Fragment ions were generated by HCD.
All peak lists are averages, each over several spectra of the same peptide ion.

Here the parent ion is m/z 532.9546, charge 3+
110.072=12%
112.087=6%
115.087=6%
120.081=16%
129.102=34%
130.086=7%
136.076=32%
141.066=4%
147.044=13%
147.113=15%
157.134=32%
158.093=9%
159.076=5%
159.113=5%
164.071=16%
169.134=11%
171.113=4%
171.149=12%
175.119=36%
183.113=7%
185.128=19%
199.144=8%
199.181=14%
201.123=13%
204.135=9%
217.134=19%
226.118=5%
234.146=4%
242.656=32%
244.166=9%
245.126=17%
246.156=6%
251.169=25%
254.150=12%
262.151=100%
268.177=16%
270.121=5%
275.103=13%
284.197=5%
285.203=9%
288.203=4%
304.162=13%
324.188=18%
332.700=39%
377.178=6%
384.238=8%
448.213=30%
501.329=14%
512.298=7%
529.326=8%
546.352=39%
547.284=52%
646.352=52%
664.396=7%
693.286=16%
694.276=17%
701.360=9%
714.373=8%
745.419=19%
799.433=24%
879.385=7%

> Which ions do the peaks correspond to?
Imm-R-NH3 (112.09) | Imm-F (120.08) | Imm-Y (136.08) | y1-NH3+ (158.09) | internal-VA (171.11) | internal-VV-CO (171.15) | y1+ (175.12) | internal-VV (199.14) | y2-NH3+ (245.13) | y2+ (262.15) | b2-NH3+ (268.18) | b2+ (285.20) | y3+ (377.18) | y4+ (448.21) | a4+ (501.33) | b4-NH3+ (512.30) | b4+ (529.33) | y5+ (547.28) | y6+ (646.35) | y7+ (745.42)

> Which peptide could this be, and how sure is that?
KRPFY[+31.9898]QVVVADSR, 99%